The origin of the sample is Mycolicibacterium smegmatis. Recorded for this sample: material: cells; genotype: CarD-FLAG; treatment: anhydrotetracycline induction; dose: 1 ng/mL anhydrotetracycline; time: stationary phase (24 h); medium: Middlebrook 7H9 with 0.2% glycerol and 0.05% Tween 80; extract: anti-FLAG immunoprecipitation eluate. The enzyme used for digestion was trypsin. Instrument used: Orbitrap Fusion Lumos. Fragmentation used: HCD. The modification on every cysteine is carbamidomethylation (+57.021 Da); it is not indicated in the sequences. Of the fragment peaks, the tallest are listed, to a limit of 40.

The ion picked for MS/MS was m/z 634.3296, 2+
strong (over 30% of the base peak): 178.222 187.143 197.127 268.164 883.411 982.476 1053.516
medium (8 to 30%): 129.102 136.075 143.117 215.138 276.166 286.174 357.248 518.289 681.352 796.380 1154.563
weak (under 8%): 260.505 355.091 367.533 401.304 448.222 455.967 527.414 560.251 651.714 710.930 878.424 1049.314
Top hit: ITAVSDYIETR
Chance of being right: 0.99
Modified residues: none
Chemical formula: C55H90N14O20
Precursor mass error: -0.7 ppm
Share of listed intensity explained: 75%
Bonds covered: 8 of 10
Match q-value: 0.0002
Source protein: Conserved transmembrane protein (MSMEI_4373, I7G5A6)
Order taken from the database: I8-E9, T10-R11
Annotated peaks: imm(Y) (136.075), a2 (187.143), b2-H2O (197.127), b2 (215.138), b3-H2O (268.164), y2 (276.166), b3 (286.174), y4 (518.289), y5 (681.352), y6 (796.380), y7 (883.411), y8 (982.476), y9 (1053.516), y10 (1154.563)